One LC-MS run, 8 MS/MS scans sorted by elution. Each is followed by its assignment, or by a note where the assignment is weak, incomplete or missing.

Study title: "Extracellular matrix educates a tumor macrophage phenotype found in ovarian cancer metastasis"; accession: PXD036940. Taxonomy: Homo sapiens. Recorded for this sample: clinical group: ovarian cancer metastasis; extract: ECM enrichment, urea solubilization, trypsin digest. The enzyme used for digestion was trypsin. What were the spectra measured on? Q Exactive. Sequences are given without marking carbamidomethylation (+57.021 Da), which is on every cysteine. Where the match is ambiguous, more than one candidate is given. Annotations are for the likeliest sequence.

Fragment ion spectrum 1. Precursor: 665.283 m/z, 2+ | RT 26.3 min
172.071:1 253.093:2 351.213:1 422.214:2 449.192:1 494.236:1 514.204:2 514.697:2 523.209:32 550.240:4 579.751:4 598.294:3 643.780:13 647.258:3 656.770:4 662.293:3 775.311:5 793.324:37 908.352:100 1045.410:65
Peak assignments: [(908.352, "y7"), (1045.410, "y8"), (793.324, "y6"), (523.209, "y8++"), (775.311, "y6-H2O"), (656.770, "p-NH3++"), (579.751, "y9++"), (550.240, "y4"), (647.258, "y5-NH3"), (514.697, "y8-NH3++"), (253.093, "int(HD)"), (514.204, "y8-H2O++"), (422.214, "b4"), (449.192, "y3"), (172.071, "b2")]
Peptide call: (carb)-GALHDENTCNR (0.85)
Modifications: carbamylation on the N-terminus
Calculated monoisotopic mass: 1328.5528 Da
Bonds covered: 6 of 10
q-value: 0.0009

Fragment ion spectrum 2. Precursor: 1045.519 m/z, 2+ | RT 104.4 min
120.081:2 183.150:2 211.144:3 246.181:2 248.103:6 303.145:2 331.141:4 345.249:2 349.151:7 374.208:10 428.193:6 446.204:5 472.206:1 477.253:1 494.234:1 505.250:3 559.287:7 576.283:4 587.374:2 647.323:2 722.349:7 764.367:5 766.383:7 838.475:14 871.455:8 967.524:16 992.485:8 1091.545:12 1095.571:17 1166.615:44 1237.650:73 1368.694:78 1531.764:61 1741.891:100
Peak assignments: [(1741.891, "y15"), (1368.694, "y12"), (1237.650, "y11"), (1531.764, "y13"), (1166.615, "y10"), (1095.571, "y9"), (967.524, "y8"), (838.475, "y7"), (374.208, "int(PLY)"), (871.455, "y15++"), (722.349, "b6"), (349.151, "b3"), (559.287, "b5"), (766.383, "y13++"), (248.103, "b2"), (428.193, "b4-H2O"), (446.204, "b4"), (576.283, "int(PLYMA)"), (331.141, "b3-H2O"), (505.250, "int(PLYM)"), (211.144, "int(PL)"), (647.323, "int(PLYMAA)"), (120.081, "Imm-F"), (587.374, "y5"), (183.150, "int(PL-CO)"), (345.249, "y3"), (246.181, "y2"), (494.234, "int(ENHL)")]
Peptide call: (carb)-GFTPLYMAAQENHLEVVK (0.85)
Modifications: carbamylation on the N-terminus
Calculated monoisotopic mass: 2089.0303 Da
Bonds covered: 13 of 17
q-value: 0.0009

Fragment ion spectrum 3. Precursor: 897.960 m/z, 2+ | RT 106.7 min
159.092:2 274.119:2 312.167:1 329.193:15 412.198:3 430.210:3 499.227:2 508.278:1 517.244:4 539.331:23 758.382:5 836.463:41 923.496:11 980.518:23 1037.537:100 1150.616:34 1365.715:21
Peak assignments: [(1037.537, "y11"), (836.463, "y8"), (1150.616, "y12"), (539.331, "y5"), (980.518, "y10"), (1365.715, "y14"), (329.193, "y3"), (923.496, "y9"), (758.382, "b6"), (517.244, "b4"), (412.198, "b3-H2O"), (430.210, "b3"), (159.092, "Imm-W"), (499.227, "b4-H2O"), (274.119, "int(SW)"), (508.278, "int(PAEPI)"), (312.167, "y3-NH3")]
Peptide call: (carb)-LSWSQLGGSPAEPIPGR (0.75)

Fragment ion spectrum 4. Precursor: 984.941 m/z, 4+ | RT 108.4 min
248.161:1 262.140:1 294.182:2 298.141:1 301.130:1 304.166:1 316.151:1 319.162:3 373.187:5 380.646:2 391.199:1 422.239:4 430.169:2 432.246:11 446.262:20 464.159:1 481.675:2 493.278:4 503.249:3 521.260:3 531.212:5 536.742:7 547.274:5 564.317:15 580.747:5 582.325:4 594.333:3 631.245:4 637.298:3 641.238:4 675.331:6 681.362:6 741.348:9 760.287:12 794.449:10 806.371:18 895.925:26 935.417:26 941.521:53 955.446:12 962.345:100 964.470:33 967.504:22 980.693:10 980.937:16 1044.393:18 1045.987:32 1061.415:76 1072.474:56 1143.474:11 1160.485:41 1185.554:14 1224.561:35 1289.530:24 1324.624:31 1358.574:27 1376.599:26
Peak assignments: [(962.345, "b8"), (1061.415, "b9"), (1072.474, "y9"), (1160.485, "b10"), (1224.561, "y21++"), (1045.987, "y18++"), (1324.624, "y23++"), (935.417, "y8"), (895.925, "y16++"), (1376.599, "b24++"), (1289.530, "b11"), (806.371, "y7"), (1044.393, "b9-NH3"), (980.937, "p-NH3++++ M+1"), (1185.554, "y10"), (955.446, "y17-H2O++"), (760.287, "b6"), (432.246, "y4"), (980.693, "p-NH3++++"), (536.742, "y9++"), (675.331, "y6"), (580.747, "b10++"), (531.212, "b9++"), (547.274, "y5"), (631.245, "b5"), (319.162, "y3"), (430.169, "b3"), (481.675, "b8++"), (380.646, "b6++"), (298.141, "int(VES-H2O)"), (301.130, "int(YH)"), (262.140, "y2"), (316.151, "int(VES)")]
Peptide call: (carb)-RDDSNESDVVESLDEIYHTGTFAQIHEMQDLGDK (0.65)

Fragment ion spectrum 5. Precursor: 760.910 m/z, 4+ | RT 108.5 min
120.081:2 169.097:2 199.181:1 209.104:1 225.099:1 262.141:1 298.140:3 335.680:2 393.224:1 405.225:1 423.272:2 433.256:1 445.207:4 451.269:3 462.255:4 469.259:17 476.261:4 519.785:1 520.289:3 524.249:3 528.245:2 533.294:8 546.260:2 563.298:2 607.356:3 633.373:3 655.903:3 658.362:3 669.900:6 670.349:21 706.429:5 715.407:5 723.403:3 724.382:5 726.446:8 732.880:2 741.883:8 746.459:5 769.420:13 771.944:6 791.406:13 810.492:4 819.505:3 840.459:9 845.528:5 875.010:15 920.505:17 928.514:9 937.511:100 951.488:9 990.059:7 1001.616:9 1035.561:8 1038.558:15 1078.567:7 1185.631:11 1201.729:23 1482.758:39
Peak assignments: [(937.511, "y9"), (1482.758, "y14"), (670.349, "y6"), (469.259, "y9++"), (1038.558, "y10"), (769.420, "y7"), (1185.631, "y11"), (840.459, "y8"), (928.514, "b17++"), (533.294, "y5"), (741.883, "y14++"), (724.382, "b6"), (462.255, "y4"), (445.207, "int(PAEF)"), (476.261, "int(PAVHA)"), (298.140, "int(PAE)"), (451.269, "b4"), (723.403, "b13++"), (732.880, "y14-H2O++"), (546.260, "int(PAEFT)"), (120.081, "Imm-F"), (169.097, "int(PA)"), (335.680, "y6++"), (563.298, "int(PAVHAS)"), (423.272, "a4"), (519.785, "y10++"), (225.099, "int(SH)"), (405.225, "int(PAVH)"), (209.104, "int(HA)"), (199.181, "a2"), (262.141, "y2"), (433.256, "b4-H2O")]
Peptide call: LLSHCLLVTLAAH(ox)LPAEFTPAVHASLDK (0.25)

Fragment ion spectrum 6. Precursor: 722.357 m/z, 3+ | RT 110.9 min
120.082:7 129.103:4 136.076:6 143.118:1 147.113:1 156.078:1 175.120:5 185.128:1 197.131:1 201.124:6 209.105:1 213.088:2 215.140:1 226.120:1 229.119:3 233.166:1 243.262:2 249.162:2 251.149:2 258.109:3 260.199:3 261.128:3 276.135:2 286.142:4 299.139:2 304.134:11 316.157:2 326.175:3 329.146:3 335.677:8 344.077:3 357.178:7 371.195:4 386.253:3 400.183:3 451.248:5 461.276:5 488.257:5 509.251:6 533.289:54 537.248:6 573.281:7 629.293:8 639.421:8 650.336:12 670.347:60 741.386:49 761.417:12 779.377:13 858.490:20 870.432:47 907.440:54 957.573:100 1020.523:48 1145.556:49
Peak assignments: [(670.347, "y6"), (533.289, "y5"), (907.440, "b8"), (1145.556, "y10"), (741.386, "y7"), (1020.523, "b9"), (870.432, "y8"), (779.377, "b7"), (650.336, "b6"), (335.677, "y6++"), (573.281, "y10++"), (120.082, "Imm-F"), (537.248, "b5"), (509.251, "a5"), (201.124, "int(LD-CO)"), (175.120, "y1"), (371.195, "y7++"), (400.183, "b4"), (229.119, "int(LD)"), (329.146, "b3"), (258.109, "int(EQ)"), (276.135, "int(FQ)"), (251.149, "int(HL)"), (209.105, "int(AH)")]
Peptide call: (carb)-GLDAHLEQIFQEAHGMVAR (0.85)
Modifications: carbamylation on the N-terminus
Calculated monoisotopic mass: 2164.0484 Da
Bonds covered: 12 of 18
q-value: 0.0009

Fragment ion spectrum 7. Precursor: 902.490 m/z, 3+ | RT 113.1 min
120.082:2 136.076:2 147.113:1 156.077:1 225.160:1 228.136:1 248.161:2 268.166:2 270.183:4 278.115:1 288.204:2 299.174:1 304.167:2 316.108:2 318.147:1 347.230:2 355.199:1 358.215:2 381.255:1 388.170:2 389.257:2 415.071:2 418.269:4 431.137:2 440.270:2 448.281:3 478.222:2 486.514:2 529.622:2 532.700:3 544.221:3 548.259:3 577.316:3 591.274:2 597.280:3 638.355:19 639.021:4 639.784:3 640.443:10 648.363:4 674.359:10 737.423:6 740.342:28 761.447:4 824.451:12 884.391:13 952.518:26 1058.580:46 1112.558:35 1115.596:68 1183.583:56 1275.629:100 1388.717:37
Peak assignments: [(1183.583, "y12"), (1112.558, "y11"), (952.518, "y10"), (638.355, "y6"), (824.451, "y8"), (737.423, "y7"), (761.447, "b15++"), (270.183, "a3"), (418.269, "y4"), (548.259, "y11-NH3++"), (268.166, "int(PAV)"), (136.076, "Imm-Y"), (347.230, "y3"), (248.161, "y2"), (388.170, "int(VACG)"), (355.199, "int(PAVS)"), (147.113, "y1")]
Peptide call: SIPTLISRLPAVSSVACGASVGYAVTK picked at isotope +1 (0.90)
Modifications: only the fixed ones
Calculated monoisotopic mass: 2703.4629 Da
Bonds covered: 10 of 26
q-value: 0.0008

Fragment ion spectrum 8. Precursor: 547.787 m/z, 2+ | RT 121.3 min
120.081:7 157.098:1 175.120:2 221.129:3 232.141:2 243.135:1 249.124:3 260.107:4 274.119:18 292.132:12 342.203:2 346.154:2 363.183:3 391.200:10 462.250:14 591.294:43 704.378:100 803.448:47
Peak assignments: [(704.378, "y6"), (803.448, "y7"), (591.294, "y5"), (274.119, "b2-H2O"), (462.250, "y4"), (292.132, "b2"), (391.200, "b3"), (120.081, "Imm-F"), (363.183, "y3"), (342.203, "int(VLE)"), (232.141, "y2"), (346.154, "y3-NH3"), (175.120, "y1"), (243.135, "int(LE)")]
Peptide call: (carb)-TFVLEVMGR (0.85)
Modifications: carbamylation on the N-terminus
Calculated monoisotopic mass: 1093.5590 Da
Bonds covered: 7 of 8
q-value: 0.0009